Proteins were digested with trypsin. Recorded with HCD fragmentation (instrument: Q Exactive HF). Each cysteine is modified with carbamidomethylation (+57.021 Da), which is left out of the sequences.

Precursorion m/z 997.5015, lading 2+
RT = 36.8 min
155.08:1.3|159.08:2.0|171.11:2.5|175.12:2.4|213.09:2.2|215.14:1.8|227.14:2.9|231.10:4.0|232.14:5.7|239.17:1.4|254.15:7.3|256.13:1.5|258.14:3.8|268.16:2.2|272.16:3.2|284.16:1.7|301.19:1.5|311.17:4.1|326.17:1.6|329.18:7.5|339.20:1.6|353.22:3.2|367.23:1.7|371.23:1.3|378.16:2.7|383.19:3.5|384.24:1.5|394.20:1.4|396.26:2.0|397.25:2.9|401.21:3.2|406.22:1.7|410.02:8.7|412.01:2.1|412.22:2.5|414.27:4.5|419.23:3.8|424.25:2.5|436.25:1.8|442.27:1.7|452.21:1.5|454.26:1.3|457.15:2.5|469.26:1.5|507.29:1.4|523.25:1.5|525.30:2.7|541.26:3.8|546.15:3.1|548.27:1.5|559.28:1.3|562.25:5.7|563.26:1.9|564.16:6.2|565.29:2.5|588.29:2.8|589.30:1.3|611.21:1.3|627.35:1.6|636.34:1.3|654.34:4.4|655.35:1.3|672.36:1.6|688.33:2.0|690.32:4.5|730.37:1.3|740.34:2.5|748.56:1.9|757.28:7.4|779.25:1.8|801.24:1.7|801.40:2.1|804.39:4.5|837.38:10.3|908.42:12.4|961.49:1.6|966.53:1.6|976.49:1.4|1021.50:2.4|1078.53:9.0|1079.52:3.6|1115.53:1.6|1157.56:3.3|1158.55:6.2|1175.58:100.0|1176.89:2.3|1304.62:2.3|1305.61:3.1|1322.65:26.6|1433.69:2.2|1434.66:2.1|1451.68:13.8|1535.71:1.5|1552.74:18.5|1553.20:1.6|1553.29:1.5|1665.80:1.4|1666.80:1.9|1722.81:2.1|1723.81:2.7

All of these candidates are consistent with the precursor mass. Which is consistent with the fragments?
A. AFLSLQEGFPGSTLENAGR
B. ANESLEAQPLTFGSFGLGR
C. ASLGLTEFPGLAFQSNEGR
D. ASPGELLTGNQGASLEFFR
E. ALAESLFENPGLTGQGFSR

C
Matched fragment ions of the b and y series: 3 for A, 3 for B, 19 for C, 4 for D and 1 for E.

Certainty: 99%
Annotation: 175.12 [y1+] | 232.14 [y2+] | 562.25 [y5+] | 690.32 [y6+] | 837.38 [y7+] | 908.42 [y8+] | 1021.50 [y9+] | 1078.53 [y10+] | 1175.58 [y11+] | 588.29 [y11++] | 1322.65 [y12+] | 1451.68 [y13+] | 1552.74 [y14+] | 1665.80 [y15+] | 159.08 [b2+] | 272.16 [b3+] | 329.18 [b4+] | 442.27 [b5+] | 672.36 [b7+] | 1157.56 [y11-H2O+] | 1158.55 [y11-NH3+] | 1304.62 [y12-H2O+] | 1305.61 [y12-NH3+] | 1433.69 [y13-H2O+] | 1434.66 [y13-NH3+] | 1535.71 [y14-NH3+] | 254.15 [b3-H2O+] | 311.17 [b4-H2O+] | 424.25 [b5-H2O+] | 525.30 [b6-H2O+] | 654.34 [b7-H2O+] | 301.19 [a4+] | 414.27 [a5+] | 155.08 [internal-PG] | 171.11 [internal-LG] | 213.09 [internal-TE-H2O] | 215.14 [internal-LT] | 231.10 [internal-TE] | 258.14 [internal-SLG] | 268.16 [internal-PGL] | 339.20 [internal-PGLA] | 371.23 [internal-SLGL] | 378.16 [internal-TEF] | 1666.80 [y15+ 13C]